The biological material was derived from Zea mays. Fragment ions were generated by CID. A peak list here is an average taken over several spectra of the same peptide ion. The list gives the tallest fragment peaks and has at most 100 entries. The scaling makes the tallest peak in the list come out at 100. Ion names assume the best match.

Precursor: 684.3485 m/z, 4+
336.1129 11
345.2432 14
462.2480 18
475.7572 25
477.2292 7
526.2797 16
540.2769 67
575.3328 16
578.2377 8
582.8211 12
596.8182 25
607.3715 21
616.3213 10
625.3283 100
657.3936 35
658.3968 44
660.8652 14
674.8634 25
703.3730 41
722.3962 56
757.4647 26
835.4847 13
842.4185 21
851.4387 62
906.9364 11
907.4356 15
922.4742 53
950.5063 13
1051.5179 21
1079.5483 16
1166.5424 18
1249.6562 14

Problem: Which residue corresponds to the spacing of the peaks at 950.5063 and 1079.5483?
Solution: It works out to 129.0420, which fits glutamate (E) (residue mass 129.0426).

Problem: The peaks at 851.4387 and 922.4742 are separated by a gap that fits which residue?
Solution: Here the gap is 71.0355, a match for alanine (A) with its residue mass of 71.0371.

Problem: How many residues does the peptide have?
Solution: The peptide is 24 residues long.

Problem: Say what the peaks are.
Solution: 345.2432 is y3 +VVK, 607.3715 is y5 +YV, 851.4387 is y7 +ED, 922.4742 is y8 +A, 1051.5179 is y9 +E, 1166.5424 is y10 +D, 462.2480 is b4, 575.3328 is b5 +L, 722.3962 is b6 +F, 835.4847 is b7 +L, 950.5063 is b8 +D, 475.7572 is b8^2, 1079.5483 is b9 +E, 540.2769 is b9^2, 596.8182 is b10^2 +L, 1249.6562 is b11 +G, 625.3283 is b11^2, 674.8634 is b12^2 +V, 703.3730 is b13^2 +G, 842.4185 is b15^2 +YD, 906.9364 is b16^2 +E, 616.3213 is b11-H2O^2, 336.1129 is int. GYD, 477.2292 is int. DYVV, 907.4356 is b16^2 isotope

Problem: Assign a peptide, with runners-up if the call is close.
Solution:
1. RPAHLFLDELGVGYDEAEDYVVVK, near certain

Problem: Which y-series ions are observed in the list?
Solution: y3, y5, y7, y8, y9 and y10.